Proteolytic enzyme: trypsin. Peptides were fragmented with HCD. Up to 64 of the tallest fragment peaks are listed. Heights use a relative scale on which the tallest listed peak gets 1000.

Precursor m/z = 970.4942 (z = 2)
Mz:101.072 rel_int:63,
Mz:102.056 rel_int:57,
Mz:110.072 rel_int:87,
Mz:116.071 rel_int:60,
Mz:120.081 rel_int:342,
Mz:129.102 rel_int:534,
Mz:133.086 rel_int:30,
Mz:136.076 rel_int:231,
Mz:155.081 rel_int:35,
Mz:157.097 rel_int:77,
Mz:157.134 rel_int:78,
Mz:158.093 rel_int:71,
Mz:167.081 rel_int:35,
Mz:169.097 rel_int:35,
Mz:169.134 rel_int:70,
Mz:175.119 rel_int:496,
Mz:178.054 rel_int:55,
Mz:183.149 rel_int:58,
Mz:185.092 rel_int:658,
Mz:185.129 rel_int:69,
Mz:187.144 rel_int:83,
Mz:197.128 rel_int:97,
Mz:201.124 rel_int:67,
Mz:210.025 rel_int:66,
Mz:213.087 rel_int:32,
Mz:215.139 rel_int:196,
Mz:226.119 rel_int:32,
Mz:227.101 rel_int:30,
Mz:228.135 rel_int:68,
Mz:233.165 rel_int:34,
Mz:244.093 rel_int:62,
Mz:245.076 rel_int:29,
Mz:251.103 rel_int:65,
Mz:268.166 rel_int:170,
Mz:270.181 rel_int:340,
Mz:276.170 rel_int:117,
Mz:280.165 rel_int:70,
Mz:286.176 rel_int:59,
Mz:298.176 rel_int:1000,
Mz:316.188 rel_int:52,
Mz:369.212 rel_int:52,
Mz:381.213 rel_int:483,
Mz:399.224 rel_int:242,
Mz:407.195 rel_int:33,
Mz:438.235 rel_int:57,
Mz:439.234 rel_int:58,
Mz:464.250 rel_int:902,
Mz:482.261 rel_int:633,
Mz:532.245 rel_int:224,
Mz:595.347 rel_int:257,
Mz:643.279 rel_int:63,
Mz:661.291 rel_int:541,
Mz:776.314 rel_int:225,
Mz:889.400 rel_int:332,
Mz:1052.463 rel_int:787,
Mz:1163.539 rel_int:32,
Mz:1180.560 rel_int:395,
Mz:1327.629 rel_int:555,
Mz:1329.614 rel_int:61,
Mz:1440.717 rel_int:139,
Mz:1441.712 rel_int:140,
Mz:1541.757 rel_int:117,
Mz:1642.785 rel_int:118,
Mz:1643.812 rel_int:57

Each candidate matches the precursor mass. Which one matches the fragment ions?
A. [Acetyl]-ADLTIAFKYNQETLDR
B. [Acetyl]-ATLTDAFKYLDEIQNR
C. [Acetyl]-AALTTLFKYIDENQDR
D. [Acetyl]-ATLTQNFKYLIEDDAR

(C)
A count of matched b and y ions gives 1 for A, 1 for B, 13 for C and 1 for D.

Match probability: 0.99
Ions assigned:
ion	m/z
b3	298.176
y8	1052.463
b2	185.092
b5-18	482.261
y10	1327.629
y5	661.291
y1	175.119
b4-18	381.213
y9	1180.560
imm(F)	120.081
a3	270.181
y7	889.400
b6-18	595.347
b4	399.224
imm(Y)	136.076
y6	776.314
y4	532.245
internal LT	215.139
internal ALT-18	268.166
y11 isotope	1441.712
y11	1440.717
y12	1541.757
internal FK	276.170
internal LT-18	197.128
internal LT-28	187.144
internal AL-28	157.134
a2	157.097
y1-17	158.093
b3-18	280.165
internal AL	185.129
y5-18	643.279
imm(Q)	101.072
internal EN	244.093
internal ALT	286.176
internal FKY	439.234
imm(E)	102.056
internal LTT	316.188
b2-18	167.081
y9-17	1163.539
internal DE	245.076